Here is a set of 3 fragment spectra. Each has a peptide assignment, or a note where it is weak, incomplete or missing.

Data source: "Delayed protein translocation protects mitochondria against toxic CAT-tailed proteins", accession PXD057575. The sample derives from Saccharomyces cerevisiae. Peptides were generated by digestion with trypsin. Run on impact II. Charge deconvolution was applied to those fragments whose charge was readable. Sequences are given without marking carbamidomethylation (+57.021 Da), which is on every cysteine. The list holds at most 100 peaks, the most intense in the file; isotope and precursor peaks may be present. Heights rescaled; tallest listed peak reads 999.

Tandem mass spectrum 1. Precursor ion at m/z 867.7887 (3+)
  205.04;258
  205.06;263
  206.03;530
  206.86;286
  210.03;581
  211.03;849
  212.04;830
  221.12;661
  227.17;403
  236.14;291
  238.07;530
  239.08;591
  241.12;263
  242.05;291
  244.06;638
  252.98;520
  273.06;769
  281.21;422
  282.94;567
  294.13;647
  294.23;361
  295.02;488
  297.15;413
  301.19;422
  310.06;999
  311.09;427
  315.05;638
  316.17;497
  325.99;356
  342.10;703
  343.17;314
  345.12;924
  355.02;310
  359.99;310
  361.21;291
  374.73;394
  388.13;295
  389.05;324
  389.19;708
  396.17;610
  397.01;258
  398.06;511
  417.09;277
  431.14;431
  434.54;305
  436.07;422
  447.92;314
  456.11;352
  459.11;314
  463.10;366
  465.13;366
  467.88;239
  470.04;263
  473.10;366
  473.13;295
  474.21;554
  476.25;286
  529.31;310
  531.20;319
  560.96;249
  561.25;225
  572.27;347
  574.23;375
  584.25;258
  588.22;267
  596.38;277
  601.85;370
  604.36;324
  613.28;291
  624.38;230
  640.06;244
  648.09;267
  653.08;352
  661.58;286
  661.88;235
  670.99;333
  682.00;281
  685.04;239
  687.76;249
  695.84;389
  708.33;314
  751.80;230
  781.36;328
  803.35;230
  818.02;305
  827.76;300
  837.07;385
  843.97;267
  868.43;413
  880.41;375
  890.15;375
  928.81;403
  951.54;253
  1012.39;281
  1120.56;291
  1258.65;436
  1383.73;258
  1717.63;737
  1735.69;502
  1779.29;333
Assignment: no confident match
Neutral mass: 2600.344 Da

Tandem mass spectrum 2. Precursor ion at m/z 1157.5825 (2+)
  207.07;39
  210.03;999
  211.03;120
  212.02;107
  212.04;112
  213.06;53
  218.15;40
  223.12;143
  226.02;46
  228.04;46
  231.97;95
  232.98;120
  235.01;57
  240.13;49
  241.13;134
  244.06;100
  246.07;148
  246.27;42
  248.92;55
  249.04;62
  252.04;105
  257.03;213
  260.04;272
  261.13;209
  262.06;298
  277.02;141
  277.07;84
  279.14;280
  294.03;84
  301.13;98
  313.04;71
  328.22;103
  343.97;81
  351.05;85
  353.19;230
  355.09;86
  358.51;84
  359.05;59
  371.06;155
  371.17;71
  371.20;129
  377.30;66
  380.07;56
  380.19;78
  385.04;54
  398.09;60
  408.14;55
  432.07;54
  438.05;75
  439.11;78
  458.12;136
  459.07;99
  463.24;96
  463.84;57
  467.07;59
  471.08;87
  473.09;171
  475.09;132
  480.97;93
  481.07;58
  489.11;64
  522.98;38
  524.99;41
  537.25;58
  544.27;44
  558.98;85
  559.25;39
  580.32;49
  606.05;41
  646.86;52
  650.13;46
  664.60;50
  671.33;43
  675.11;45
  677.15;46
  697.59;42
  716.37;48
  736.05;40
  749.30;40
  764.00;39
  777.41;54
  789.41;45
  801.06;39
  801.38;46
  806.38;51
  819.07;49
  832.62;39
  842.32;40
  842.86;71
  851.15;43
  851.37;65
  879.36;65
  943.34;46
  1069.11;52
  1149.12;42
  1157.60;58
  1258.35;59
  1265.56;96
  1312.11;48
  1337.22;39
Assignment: WNGDVGYVTLEEM[Oxidation]KRYLPK
Confidence: very low
Next best: -
Neutral mass: 2313.150 Da
Annotation:
  301.13 b2

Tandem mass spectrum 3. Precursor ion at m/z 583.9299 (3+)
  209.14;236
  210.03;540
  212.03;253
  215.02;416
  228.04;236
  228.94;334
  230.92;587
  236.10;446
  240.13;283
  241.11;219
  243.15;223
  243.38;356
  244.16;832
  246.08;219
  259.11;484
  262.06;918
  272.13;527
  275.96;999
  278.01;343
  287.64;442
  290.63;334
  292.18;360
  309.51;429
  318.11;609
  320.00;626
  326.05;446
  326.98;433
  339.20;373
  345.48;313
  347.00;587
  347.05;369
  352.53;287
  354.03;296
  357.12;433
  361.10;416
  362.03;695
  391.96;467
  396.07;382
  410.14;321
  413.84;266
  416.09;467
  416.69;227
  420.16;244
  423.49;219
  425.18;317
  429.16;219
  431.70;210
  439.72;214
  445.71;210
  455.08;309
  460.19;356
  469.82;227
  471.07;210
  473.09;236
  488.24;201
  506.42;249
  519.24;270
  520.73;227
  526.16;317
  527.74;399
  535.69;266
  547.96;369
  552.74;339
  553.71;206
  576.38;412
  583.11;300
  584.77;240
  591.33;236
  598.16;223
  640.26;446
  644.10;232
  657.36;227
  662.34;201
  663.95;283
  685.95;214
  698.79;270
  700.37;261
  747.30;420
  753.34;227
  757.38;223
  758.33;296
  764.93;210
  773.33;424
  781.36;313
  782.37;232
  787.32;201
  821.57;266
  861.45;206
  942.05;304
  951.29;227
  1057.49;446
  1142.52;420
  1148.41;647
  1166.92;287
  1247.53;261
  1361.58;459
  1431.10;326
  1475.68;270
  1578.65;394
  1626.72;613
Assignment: STSINSNSHDFNAAER
Confidence: very low
Next best: -
Neutral mass: 1748.768 Da
Annotation:
  272.13 y5-17^2
  773.33 b8-18
  781.36 y14^2
  1142.52 y10-18
  1247.53 y11
  1361.58 y12